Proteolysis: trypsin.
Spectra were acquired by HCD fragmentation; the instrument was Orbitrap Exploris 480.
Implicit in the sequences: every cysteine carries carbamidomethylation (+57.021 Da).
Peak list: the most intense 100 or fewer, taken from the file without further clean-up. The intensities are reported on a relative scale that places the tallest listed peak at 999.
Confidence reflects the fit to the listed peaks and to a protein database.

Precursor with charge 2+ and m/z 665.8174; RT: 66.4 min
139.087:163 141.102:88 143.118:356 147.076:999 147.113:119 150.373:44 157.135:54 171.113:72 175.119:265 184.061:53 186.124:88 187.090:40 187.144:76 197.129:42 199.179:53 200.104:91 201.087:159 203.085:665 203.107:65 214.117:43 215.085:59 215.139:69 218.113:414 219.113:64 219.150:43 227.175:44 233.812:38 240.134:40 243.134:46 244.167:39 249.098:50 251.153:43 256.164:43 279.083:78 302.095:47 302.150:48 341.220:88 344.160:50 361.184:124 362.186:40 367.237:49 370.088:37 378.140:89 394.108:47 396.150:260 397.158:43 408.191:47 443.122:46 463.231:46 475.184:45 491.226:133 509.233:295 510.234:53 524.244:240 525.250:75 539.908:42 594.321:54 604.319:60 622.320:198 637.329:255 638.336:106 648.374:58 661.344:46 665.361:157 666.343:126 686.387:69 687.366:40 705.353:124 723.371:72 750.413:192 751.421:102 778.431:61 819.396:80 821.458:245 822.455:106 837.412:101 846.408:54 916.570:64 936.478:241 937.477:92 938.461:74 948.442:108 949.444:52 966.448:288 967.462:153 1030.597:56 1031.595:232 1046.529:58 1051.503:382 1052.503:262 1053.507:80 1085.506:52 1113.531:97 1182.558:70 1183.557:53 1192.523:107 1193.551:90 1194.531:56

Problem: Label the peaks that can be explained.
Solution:
147.08	y1
218.11	y2
396.15	b3
509.23	b4
622.32	b5
723.37	b6
837.41	b7
966.45	b8
1113.53	b9
200.10	y2-H2O
201.09	y2-NH3
378.14	b3-H2O
491.23	b4-H2O
604.32	b5-H2O
705.35	b6-H2O
819.40	b7-H2O
948.44	b8-H2O
594.32	a5
938.46	a8
510.23	b4 M+1
949.44	b8-H2O M+1

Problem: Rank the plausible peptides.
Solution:
1. EEHLLTNEFAQ: 0.99